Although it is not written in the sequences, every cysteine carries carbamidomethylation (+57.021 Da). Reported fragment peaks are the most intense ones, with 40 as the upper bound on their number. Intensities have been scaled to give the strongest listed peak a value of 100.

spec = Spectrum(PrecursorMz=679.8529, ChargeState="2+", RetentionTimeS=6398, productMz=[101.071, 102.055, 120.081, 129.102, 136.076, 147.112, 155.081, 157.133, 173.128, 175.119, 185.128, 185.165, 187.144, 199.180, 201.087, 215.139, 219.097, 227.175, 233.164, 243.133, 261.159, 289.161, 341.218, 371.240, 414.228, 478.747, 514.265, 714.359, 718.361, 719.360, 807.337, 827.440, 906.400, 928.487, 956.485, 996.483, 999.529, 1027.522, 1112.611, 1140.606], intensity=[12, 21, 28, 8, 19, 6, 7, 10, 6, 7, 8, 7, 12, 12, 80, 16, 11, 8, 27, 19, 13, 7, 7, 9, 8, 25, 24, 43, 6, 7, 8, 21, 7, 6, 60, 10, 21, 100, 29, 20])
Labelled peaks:
102.06: E immonium
157.13: int AI-28
185.13: int AI
187.14: a(2)
201.09: y(2)-18
215.14: b(2)
219.10: y(2)
243.13: int IE
371.24: b(3)
414.23: b(7)^2+
478.75: b(8)^2+
514.27: b(9)^2+
714.36: b(6)
827.44: b(7)
928.49: a(8)
956.49: b(8)
999.53: a(9)
1027.52: b(9)
1112.61: a(10)
1140.61: b(10)
First choice: TIRPMDIEAIEA, near certain, 99%
Modifications: none; Backbone bonds with an ion: 7 of 11; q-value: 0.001; Protein match: Pyruvate dehydrogenase E1 component subunit beta, mitochondrial (Pdhb, Q9D051); Taxon: Mus musculus; Observed mass: 1357.691 Da; Order not shown by the fragments: T1-I2, P4-D6, E11-A12

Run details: Sample: Mus musculus. The sample: genotype: wild type. The enzyme used for digestion was trypsin. The instrument was Q Exactive Plus, and the fragmentation method was HCD.